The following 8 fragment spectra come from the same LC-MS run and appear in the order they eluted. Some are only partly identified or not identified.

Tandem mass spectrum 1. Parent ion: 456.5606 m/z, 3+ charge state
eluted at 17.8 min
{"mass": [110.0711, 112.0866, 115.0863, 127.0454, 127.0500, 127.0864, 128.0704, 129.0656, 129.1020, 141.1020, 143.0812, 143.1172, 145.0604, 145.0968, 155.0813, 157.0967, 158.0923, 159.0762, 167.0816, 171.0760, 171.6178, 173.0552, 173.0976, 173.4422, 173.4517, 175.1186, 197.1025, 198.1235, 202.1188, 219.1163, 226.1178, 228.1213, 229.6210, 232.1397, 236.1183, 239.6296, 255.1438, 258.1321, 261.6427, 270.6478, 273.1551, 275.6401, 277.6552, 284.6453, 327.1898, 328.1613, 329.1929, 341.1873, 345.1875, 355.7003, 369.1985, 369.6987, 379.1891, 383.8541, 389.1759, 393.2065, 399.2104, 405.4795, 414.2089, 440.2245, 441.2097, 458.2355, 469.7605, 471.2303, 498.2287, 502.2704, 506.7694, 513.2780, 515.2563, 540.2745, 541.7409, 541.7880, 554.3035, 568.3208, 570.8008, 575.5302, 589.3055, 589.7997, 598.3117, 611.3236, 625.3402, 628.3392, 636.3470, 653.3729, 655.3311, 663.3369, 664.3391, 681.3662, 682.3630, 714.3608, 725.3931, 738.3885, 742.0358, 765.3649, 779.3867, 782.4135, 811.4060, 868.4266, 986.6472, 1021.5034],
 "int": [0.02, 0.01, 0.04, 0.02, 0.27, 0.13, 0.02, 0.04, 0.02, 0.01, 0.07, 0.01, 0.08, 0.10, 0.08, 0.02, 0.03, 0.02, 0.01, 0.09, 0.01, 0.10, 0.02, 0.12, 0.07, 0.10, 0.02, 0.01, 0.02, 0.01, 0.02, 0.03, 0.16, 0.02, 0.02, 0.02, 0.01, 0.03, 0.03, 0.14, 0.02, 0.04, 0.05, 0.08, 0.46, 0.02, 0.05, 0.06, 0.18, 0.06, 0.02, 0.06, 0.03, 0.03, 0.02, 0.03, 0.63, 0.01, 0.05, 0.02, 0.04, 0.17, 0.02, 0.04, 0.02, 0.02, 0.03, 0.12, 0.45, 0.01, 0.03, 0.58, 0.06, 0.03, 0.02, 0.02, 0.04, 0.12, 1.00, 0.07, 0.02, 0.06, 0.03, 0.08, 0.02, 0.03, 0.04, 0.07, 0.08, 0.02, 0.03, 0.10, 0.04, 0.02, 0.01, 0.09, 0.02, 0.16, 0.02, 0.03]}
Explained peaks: {"175.1186": "y1", "232.1397": "y2", "345.1875": "y3", "173.0976": "y3++", "458.2355": "y4", "229.6210": "y4++", "515.2563": "y5", "258.1321": "y5++", "628.3392": "y6", "725.3931": "y7", "782.4135": "y8", "469.7605": "y9++", "513.2780": "y10++", "541.7880": "y11++", "598.3117": "y12++", "399.2104": "y12+++", "173.0552": "b2", "158.0923": "y1-NH3", "328.1613": "y3-NH3", "440.2245": "y4-H2O", "441.2097": "y4-NH3", "498.2287": "y5-NH3", "589.3055": "y12-H2O++", "589.7997": "y12-NH3++", "145.0604": "a2", "127.0864": "int GP-CO", "143.0812": "int P[Oxidation]G-CO", "155.0813": "int GP", "171.0760": "int P[Oxidation]G", "414.2089": "int P[Oxidation]GSR", "471.2303": "int P[Oxidation]GSRG", "112.0866": "imm. R-NH3"}
Best match: GDP[Oxidation]GSRGPIGP[Oxidation]P[Oxidation]GR (0.90)
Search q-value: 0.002

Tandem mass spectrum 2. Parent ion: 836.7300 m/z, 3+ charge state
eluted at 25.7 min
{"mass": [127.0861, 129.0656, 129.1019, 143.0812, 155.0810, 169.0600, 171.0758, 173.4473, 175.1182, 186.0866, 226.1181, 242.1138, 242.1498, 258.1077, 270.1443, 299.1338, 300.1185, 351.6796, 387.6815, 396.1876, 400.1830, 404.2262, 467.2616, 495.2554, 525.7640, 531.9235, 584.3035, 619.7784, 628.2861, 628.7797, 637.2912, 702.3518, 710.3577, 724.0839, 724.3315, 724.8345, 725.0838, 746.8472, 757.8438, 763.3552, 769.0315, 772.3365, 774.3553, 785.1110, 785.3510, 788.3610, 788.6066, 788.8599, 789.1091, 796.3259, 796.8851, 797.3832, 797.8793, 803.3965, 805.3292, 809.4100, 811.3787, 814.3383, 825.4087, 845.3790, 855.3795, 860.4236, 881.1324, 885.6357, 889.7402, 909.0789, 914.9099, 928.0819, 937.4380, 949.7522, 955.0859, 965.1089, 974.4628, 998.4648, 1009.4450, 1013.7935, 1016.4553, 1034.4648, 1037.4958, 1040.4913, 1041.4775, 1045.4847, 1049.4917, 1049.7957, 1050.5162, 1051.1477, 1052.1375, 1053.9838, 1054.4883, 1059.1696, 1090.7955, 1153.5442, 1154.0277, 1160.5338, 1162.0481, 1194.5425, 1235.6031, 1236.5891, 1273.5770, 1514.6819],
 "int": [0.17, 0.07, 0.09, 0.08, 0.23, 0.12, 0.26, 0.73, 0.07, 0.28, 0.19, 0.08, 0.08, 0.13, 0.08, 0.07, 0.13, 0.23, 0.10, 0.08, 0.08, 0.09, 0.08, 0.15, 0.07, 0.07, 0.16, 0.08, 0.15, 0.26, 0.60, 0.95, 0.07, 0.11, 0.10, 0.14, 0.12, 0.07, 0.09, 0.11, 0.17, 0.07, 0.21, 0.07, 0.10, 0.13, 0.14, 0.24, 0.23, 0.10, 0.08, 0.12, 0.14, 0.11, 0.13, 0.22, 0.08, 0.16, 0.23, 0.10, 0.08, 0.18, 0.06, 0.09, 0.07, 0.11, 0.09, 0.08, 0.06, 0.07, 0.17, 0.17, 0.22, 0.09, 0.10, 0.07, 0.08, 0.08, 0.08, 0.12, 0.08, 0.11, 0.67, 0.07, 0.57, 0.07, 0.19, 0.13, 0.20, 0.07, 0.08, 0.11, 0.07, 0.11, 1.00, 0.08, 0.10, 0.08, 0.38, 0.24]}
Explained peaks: {"175.1182": "y1", "404.2262": "y4", "702.3518": "y7", "351.6796": "y7++", "803.3965": "y8", "860.4236": "y9", "974.4628": "y10", "1160.5338": "y12", "1273.5770": "y13", "637.2912": "y13++", "1514.6819": "y16", "757.8438": "y16++", "1049.4917": "y22++", "1162.0481": "y25++", "186.0866": "b2", "1235.6031": "b14", "628.2861": "y13-H2O++", "628.7797": "y13-NH3++", "1040.4913": "y22-H2O++", "1153.5442": "y25-NH3++", "169.0600": "b2-NH3", "226.1181": "int PGA", "242.1138": "int GAP[Oxidation]", "270.1443": "int P[Oxidation]GV", "299.1338": "int P[Oxidation]GQ", "300.1185": "int GEP[Oxidation]", "396.1876": "int PGAP[Oxidation]G", "400.1830": "int TP[Oxidation]GQ", "495.2554": "int PGAP[Oxidation]GV", "584.3035": "int P[Oxidation]GVKGE"}
Best match: GQPGAP[Oxidation]GVKGEP[Oxidation]GAP[Oxidation]GENGTP[Oxidation]GQTGAR (0.35); or something else (0.65)

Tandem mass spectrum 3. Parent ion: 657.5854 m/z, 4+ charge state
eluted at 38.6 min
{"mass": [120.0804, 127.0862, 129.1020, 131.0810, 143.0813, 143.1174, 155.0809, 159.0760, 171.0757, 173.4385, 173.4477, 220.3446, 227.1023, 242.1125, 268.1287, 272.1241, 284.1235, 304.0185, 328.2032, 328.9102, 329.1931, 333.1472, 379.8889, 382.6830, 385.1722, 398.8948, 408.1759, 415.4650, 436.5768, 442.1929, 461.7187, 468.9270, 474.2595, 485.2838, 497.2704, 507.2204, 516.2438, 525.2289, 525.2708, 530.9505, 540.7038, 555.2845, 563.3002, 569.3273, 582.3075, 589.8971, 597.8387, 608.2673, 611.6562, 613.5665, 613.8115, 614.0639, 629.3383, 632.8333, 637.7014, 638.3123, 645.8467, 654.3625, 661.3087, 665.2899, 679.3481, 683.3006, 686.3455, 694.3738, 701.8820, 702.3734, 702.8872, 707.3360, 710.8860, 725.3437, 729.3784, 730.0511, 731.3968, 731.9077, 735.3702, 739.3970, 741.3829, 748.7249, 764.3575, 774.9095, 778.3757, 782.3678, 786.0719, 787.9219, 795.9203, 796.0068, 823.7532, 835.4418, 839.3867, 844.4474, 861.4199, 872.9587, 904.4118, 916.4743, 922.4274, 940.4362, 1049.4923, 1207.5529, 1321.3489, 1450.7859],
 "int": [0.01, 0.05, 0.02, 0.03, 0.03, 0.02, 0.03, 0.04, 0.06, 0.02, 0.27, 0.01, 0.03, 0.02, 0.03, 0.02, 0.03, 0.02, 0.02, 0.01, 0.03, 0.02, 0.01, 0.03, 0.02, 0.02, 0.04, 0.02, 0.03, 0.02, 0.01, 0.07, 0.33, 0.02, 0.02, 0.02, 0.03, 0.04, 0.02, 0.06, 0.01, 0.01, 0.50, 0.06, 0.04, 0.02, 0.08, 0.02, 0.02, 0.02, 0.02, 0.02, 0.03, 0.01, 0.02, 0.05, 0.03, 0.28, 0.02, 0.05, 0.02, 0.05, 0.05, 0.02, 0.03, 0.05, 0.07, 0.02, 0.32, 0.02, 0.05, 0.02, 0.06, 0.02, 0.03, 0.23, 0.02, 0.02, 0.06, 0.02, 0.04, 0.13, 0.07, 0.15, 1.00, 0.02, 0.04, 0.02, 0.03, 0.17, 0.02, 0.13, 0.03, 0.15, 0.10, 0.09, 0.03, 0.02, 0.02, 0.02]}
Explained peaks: {"329.1931": "y3", "328.2032": "y6++", "485.2838": "y9++", "569.3273": "y11++", "379.8889": "y11+++", "597.8387": "y12++", "398.8948": "y12+++", "654.3625": "y13++", "436.5768": "y13+++", "710.8860": "y14++", "474.2595": "y14+++", "739.3970": "y15++", "795.9203": "y16++", "530.9505": "y16+++", "844.4474": "y17++", "563.3002": "y17+++", "872.9587": "y18++", "582.3075": "y18+++", "916.4743": "y19++", "729.3784": "y23+++", "786.0719": "y25+++", "823.7532": "y26+++", "159.0760": "b2", "272.1241": "b3", "385.1722": "b4", "442.1929": "b5", "683.3006": "b8", "940.4362": "b11", "1207.5529": "b14", "645.8467": "y13-NH3++", "701.8820": "y14-H2O++", "702.3734": "y14-NH3++", "835.4418": "y17-H2O++", "608.2673": "b7-H2O", "665.2899": "b8-H2O", "778.3757": "b9-H2O", "131.0810": "a2", "127.0862": "int GP-CO", "143.0813": "int GP[Oxidation]-CO", "155.0809": "int GP", "171.0757": "int GP[Oxidation]", "227.1023": "int P[Oxidation]P[Oxidation]", "242.1125": "int GPS", "268.1287": "int P[Oxidation]GP", "284.1235": "int GP[Oxidation]P[Oxidation]", "525.2289": "int P[Oxidation]P[Oxidation]GPSG"}
Best match: TGP[Oxidation]P[Oxidation]GPSGISGPP[Oxidation]GP[Oxidation]P[Oxidation]GPAGKEGLRGPR (0.65); or TGP[Oxidation]P[Oxidation]GPSGISGP[Oxidation]P[Oxidation]GPP[Oxidation]GPAGKEGLRGPR (0.05); or something else (0.30)
These differ only in where the modification sits.

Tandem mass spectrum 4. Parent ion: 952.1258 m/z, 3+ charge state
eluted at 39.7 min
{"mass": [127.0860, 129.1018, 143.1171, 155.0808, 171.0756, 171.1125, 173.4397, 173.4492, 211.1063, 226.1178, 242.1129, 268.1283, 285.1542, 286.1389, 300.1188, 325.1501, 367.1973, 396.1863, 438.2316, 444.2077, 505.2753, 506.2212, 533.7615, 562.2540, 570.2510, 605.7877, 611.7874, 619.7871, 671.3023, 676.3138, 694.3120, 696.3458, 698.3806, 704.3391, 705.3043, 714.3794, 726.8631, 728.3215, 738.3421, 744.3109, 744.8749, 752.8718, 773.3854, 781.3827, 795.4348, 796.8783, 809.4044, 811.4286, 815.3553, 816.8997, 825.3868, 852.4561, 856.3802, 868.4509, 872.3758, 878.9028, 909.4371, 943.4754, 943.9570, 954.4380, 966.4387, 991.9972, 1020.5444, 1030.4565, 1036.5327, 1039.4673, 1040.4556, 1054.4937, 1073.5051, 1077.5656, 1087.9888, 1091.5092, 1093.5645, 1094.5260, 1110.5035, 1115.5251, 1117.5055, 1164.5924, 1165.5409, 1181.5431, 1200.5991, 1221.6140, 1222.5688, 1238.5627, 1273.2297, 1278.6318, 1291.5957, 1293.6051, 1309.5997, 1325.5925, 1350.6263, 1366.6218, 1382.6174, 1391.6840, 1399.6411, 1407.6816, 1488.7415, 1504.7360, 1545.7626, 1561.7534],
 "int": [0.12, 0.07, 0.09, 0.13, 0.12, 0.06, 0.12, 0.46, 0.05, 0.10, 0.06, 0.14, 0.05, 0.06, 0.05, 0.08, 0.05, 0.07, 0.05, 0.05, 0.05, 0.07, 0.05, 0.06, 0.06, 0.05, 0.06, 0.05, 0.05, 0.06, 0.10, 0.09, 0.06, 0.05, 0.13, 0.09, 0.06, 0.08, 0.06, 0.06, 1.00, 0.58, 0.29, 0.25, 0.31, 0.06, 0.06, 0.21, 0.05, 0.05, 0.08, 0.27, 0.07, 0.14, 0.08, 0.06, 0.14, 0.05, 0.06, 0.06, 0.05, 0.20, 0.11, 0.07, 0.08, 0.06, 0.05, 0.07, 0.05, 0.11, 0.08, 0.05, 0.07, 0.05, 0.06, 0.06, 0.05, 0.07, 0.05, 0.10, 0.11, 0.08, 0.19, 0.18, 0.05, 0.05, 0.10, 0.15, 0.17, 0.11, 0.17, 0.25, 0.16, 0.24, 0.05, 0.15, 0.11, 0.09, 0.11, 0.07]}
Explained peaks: {"698.3806": "y7", "795.4348": "y8", "852.4561": "y9", "1020.5444": "y11", "1077.5656": "y12", "1164.5924": "y13", "1221.6140": "y14", "1278.6318": "y15", "1391.6840": "y16", "696.3458": "y16++", "1488.7415": "y17", "744.8749": "y17++", "1545.7626": "y18", "773.3854": "y18++", "943.4754": "y22++", "909.4371": "y31+++", "242.1129": "b3", "856.3802": "b10", "570.2510": "b13++", "1238.5627": "b14", "619.7871": "b14++", "1309.5997": "b15", "1366.6218": "b16", "966.4387": "b23++", "129.1018": "y1-H2O", "1291.5957": "b15-H2O", "226.1178": "int AGP", "268.1283": "int GPP[Oxidation]", "285.1542": "int QGV", "300.1188": "int P[Oxidation]GE", "325.1501": "int GPP[Oxidation]G", "396.1863": "int P[Oxidation]GPQ", "444.2077": "int EKGE"}
Best match: GAP[Oxidation]GEKGEGGP[Oxidation]P[Oxidation]GVAGPP[Oxidation]GGSGPAGPP[Oxidation]GPQGVK (0.50); or GAP[Oxidation]GEKGEGGPP[Oxidation]GVAGP[Oxidation]P[Oxidation]GGSGPAGPP[Oxidation]GPQGVK (0.15); or GAP[Oxidation]GEKGEGGP[Oxidation]PGVAGP[Oxidation]P[Oxidation]GGSGPAGPP[Oxidation]GPQGVK (0.05); or something else (0.30)
These differ only in where the modification sits.

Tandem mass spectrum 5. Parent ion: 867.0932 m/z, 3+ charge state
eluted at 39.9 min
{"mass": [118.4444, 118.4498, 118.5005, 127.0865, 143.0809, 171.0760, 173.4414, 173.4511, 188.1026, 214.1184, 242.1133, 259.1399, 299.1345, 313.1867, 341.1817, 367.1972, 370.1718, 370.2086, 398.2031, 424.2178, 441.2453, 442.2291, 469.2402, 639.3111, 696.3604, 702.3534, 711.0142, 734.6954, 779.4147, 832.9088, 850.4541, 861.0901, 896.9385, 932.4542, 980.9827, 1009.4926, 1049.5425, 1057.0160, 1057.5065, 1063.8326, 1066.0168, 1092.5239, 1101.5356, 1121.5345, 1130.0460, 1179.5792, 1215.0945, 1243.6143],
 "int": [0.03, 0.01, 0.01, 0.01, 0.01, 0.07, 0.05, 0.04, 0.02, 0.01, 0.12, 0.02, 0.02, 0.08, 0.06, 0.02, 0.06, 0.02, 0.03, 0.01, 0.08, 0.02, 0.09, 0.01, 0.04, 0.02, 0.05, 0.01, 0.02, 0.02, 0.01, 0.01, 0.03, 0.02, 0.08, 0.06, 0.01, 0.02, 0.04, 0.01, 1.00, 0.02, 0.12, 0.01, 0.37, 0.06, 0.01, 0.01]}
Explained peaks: -
Best match: no reliable match

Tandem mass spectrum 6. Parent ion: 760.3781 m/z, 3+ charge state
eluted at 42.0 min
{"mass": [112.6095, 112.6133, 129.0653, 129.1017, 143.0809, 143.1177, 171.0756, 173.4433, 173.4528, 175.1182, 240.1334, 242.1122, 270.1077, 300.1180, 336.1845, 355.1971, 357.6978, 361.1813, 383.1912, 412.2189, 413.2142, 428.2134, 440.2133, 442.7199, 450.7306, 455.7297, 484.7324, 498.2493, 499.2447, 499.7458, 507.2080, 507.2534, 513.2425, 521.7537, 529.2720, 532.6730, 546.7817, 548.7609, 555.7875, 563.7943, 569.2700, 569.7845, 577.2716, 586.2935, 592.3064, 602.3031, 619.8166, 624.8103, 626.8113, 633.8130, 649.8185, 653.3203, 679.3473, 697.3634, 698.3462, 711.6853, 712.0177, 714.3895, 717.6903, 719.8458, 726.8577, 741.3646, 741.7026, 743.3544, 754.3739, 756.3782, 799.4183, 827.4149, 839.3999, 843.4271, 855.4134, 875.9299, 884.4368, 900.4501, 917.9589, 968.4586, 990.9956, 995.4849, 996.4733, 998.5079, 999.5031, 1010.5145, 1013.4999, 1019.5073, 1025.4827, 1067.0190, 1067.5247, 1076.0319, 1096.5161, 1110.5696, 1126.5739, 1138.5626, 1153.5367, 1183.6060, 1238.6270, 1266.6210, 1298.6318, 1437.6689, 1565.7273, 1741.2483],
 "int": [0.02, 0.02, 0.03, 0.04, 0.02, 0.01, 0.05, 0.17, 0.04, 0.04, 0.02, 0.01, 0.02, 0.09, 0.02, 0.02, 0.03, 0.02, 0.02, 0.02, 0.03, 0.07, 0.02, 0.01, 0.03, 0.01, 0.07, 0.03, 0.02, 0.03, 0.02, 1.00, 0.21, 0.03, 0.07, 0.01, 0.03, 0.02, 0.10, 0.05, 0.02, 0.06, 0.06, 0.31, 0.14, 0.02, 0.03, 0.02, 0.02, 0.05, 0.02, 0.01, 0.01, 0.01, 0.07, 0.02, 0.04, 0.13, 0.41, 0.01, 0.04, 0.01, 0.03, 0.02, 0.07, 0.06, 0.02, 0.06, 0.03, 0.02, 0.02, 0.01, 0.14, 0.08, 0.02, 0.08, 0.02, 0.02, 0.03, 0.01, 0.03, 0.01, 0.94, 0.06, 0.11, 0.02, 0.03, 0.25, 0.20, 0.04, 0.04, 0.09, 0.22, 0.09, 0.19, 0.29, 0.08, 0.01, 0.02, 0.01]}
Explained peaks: {"175.1182": "y1", "361.1813": "y3", "529.2720": "y5", "586.2935": "y6", "714.3895": "y7", "357.6978": "y7++", "827.4149": "y17++", "990.9956": "y20++", "1019.5073": "y21++", "1076.0319": "y22++", "717.6903": "y22+++", "741.3646": "y23+++", "129.0653": "b2", "242.1122": "b3", "569.2700": "b6", "1565.7273": "b17", "875.9299": "b19++", "697.3634": "y7-NH3", "1010.5145": "y21-H2O++", "1067.0190": "y22-H2O++", "1067.5247": "y22-NH3++", "754.3739": "precursor-H2O+++", "741.7026": "y23+++ isotope"}
Best match: GAP[Oxidation]GNRGFPGQDGLAGPKGAPGER (0.40); or something else (0.60)

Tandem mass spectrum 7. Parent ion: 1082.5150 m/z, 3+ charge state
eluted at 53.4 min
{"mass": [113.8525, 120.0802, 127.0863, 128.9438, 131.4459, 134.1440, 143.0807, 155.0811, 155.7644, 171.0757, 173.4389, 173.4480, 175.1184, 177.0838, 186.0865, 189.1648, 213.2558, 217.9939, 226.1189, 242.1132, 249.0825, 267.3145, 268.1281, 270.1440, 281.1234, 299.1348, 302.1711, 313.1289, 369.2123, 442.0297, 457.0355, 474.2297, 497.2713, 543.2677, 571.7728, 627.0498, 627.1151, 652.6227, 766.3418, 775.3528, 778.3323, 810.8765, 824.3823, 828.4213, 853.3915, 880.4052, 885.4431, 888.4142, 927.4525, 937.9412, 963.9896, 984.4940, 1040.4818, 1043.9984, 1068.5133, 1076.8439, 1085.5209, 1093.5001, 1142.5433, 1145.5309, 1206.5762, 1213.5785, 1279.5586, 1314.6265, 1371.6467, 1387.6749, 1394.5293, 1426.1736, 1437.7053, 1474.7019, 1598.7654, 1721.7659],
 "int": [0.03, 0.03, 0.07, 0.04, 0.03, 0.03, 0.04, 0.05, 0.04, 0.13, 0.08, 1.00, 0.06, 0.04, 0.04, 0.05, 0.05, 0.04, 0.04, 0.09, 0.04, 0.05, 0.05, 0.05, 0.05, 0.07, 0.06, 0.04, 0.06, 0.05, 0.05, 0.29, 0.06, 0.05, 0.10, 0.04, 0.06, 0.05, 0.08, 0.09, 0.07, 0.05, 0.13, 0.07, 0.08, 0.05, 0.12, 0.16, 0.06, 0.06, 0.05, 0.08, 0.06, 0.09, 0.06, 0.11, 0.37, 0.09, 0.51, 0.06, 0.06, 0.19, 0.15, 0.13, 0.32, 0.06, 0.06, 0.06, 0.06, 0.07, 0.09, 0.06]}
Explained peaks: {"175.1184": "y1", "474.2297": "y4", "828.4213": "y8", "885.4431": "y9", "1085.5209": "y11", "543.2677": "y11++", "1142.5433": "y12", "571.7728": "y12++", "1213.5785": "y13", "1314.6265": "y14", "1371.6467": "y15", "1598.7654": "y18", "155.0811": "b2", "242.1132": "b3", "299.1348": "b4", "1093.5001": "b12", "1279.5586": "b14", "824.3823": "b18++", "888.4142": "b20++", "937.9412": "b21++", "281.1234": "b4-H2O", "766.3418": "b17-NH3++", "127.0863": "a2", "1076.8439": "precursor-NH3+++", "143.0807": "int GP[Oxidation]-CO", "171.0757": "int GP[Oxidation]", "268.1281": "int P[Oxidation]GP", "270.1440": "int P[Oxidation]GV", "369.2123": "int P[Oxidation]GVV", "497.2713": "int P[Oxidation]GVVGA"}
Best match: GPSGP[Oxidation]P[Oxidation]GPDGNKGEP[Oxidation]GVVGAVGTAGP[Oxidation]SGPSGLP[Oxidation]GER (0.15); or GPSGPP[Oxidation]GP[Oxidation]DGNKGEP[Oxidation]GVVGAVGTAGP[Oxidation]SGPSGLP[Oxidation]GER (0.15); or something else (0.70)
These differ only in where the modification sits.

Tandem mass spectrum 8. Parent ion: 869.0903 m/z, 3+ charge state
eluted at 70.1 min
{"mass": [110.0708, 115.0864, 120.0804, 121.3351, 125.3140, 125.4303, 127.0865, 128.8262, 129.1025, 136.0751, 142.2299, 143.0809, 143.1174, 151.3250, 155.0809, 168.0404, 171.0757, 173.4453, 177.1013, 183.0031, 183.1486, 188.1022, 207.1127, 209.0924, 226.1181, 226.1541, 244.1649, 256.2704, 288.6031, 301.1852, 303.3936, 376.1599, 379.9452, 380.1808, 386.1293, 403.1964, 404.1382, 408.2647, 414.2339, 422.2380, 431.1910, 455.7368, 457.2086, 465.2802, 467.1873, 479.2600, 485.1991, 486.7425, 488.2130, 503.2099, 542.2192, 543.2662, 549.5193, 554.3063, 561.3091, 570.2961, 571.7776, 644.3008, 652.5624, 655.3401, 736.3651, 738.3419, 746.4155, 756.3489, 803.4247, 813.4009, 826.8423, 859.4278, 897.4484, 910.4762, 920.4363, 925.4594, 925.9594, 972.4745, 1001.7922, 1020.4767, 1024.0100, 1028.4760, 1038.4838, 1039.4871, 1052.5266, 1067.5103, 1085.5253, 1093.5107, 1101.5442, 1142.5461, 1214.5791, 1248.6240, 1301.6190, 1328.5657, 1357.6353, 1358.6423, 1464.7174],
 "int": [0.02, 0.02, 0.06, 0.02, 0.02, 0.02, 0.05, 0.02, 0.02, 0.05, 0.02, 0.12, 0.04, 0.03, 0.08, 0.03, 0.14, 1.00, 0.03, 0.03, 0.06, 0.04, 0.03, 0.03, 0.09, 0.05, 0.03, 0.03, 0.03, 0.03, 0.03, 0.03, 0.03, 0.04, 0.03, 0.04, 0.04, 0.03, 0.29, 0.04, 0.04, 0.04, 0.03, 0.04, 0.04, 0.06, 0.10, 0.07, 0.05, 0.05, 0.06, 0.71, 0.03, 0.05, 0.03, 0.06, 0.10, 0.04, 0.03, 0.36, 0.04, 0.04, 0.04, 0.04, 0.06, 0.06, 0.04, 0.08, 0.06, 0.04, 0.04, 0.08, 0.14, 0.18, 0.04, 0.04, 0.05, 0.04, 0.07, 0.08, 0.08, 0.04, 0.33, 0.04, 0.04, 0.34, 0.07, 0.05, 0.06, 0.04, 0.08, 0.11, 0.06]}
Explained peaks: {"244.1649": "y2", "301.1852": "y3", "414.2339": "y4", "655.3401": "y7", "859.4278": "y9", "972.4745": "y10", "486.7425": "y10++", "1085.5253": "y11", "543.2662": "y11++", "1142.5461": "y12", "571.7776": "y12++", "1357.6353": "y15", "925.4594": "y21++", "404.1382": "b5", "503.2099": "b6", "756.3489": "b9", "1038.4838": "b13", "1248.6240": "b15", "129.1025": "y1-H2O", "226.1541": "y2-H2O", "386.1293": "b5-H2O", "485.1991": "b6-H2O", "542.2192": "b7-H2O", "738.3419": "b9-H2O", "1020.4767": "b13-H2O", "127.0865": "int GP-CO", "143.0809": "int GP[Oxidation]-CO", "155.0809": "int GP", "171.0757": "int GP[Oxidation]", "226.1181": "int GPA", "422.2380": "int PVGPA", "431.1910": "int P[Oxidation]P[Oxidation]GF", "479.2600": "int PVGPAG", "488.2130": "int P[Oxidation]GFP[Oxidation]G", "120.0804": "imm. F", "925.9594": "y21++ isotope", "1039.4871": "b13 isotope", "1358.6423": "y15 isotope"}
Best match: GSDGSVGPVGPAGPIGSAGP[Oxidation]P[Oxidation]GFP[Oxidation]GAP[Oxidation]GPK (0.40); or something else (0.60)

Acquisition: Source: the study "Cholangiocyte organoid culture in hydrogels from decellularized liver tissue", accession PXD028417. Sample: Homo sapiens. Human intrahepatic cholangiocyte organoids were grown in hydrogels made from decellularized human liver extracellular matrix or in mouse tumor-derived basement membrane extract. Cells were labelled with heavy SILAC amino acids so that cell-produced proteins could be separated from hydrogel-derived ECM, and cell-free hydrogels served as negative controls. Sample conditions: run type: medium control; material: liver extracellular matrix hydrogel without cells; medium: human liver extracellular matrix hydrogel. The peptides result from digestion with trypsin. Data were collected with HCD fragmentation on Orbitrap Fusion.